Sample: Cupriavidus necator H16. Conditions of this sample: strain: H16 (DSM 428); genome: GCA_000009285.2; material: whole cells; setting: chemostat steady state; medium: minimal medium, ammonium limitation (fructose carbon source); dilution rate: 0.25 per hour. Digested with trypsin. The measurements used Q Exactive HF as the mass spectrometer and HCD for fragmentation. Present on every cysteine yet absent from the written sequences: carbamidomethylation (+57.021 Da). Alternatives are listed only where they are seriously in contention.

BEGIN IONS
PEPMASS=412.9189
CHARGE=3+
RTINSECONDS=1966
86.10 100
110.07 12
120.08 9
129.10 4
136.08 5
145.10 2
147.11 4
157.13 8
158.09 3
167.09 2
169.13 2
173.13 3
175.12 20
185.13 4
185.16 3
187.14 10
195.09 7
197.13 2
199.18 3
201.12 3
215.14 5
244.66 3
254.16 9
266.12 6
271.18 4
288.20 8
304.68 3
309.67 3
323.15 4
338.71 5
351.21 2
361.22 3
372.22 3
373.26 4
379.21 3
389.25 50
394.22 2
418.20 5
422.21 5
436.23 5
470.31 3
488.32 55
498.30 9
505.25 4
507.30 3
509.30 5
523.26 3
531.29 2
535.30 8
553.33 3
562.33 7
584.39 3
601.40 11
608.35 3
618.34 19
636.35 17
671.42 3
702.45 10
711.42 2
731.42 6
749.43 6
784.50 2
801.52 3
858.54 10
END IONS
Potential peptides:
1) LAGHGVTIVTLR - 99%
Modifications: none
Formula: C55H97N17O15
Theoretical neutral mass: 1235.7350 Da
Mass error: -0.1 ppm
Matched intensity: 83%
Backbone bonds with an ion: 11 of 11
Protein match: Response regulator (H16_A3726, Q0K5D9)
Species: Cupriavidus necator
Order not shown by the fragments: none
Marked peaks: 175.12: y(1); 288.20: y(2); 389.25: y(3); 488.32: y(4); 244.66: y(4)²⁺; 601.40: y(5); 702.45: y(6); 801.52: y(7); 858.54: y(8); 498.30: y(9)²⁺; 562.33: y(11)²⁺; 185.13: b(2); 379.21: b(4); 436.23: b(5); 535.30: b(6); 636.35: b(7); 749.43: b(8); 158.09: y(1)-NH3; 271.18: y(2)-NH3; 372.22: y(3)-NH3; 470.31: y(4)-H2O; 553.33: y(11)-H2O²⁺; 618.34: b(7)-H2O; 309.67: b(7)-H2O²⁺; 731.42: b(8)-H2O; 157.13: a(2); 351.21: a(4); 507.30: a(6); 608.35: a(7); 167.09: internal GH-CO; 173.13: internal VT-CO; 187.14: internal TI-CO; 195.09: internal GH; 197.13: internal TI-H2O; 201.12: internal VT; 215.14: internal TI; 266.12: internal AGH; 323.15: internal AGHG; 86.10: Imm-L/I; 110.07: Imm-H